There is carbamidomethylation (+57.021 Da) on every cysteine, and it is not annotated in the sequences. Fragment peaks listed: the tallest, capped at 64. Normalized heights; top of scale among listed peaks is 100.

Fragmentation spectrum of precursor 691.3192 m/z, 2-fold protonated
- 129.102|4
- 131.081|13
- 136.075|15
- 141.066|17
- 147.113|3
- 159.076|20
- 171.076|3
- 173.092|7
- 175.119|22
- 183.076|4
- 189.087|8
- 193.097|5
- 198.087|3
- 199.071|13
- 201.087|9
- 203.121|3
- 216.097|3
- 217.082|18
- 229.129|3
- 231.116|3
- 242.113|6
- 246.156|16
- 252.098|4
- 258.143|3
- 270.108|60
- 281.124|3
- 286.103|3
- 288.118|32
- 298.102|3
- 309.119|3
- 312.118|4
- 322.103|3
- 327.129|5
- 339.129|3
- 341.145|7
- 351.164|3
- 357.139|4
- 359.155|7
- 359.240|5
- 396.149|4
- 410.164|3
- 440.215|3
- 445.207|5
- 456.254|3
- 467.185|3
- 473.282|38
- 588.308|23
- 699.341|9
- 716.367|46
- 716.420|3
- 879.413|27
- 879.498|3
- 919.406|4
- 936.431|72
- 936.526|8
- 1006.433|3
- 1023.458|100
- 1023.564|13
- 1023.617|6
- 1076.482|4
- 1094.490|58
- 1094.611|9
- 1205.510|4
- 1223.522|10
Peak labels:
m/z 175.119: y1 +R
m/z 246.156: y2 +A
m/z 359.240: y3 +I
m/z 473.282: y4 +N
m/z 588.308: y5 +D
m/z 716.367: y6 +Q
m/z 440.215: y7(2+) +Y
m/z 159.076: b2 +AS
m/z 288.118: b3 +E
m/z 359.155: b4 +A
m/z 229.129: y2-NH3
m/z 456.254: y4-NH3
m/z 699.341: y6-NH3
m/z 141.066: b2-H2O
m/z 270.108: b3-H2O
m/z 341.145: b4-H2O
m/z 131.081: a2
m/z 173.092: int(EA-CO)
m/z 183.076: int(EA-H2O)
m/z 189.087: int(SE-CO)
m/z 198.087: int(ASG-H2O)
m/z 199.071: int(SE-H2O)
m/z 201.087: int(EA)
m/z 216.097: int(ASG)
m/z 217.082: int(SE)
m/z 136.075: immonium Y
Candidates: {"ASEASGYQDNIAR": "99%"}
Mods: none
Molecular formula: C56H88N18O23
Precursor mass error: -2.3 ppm
Bond coverage: 10 of 12
Species: Homo sapiens
Precursor neutral mass: 1380.624 Da

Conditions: Species: Homo sapiens. The sample: clinical group: histologically normal; time: adult; material: ovary; extract: basic reversed-phase peptide fractionation; method: basic reversed-phase fractionation, LTQ Orbitrap Elite; fraction: 24. How were the ions fragmented? By HCD.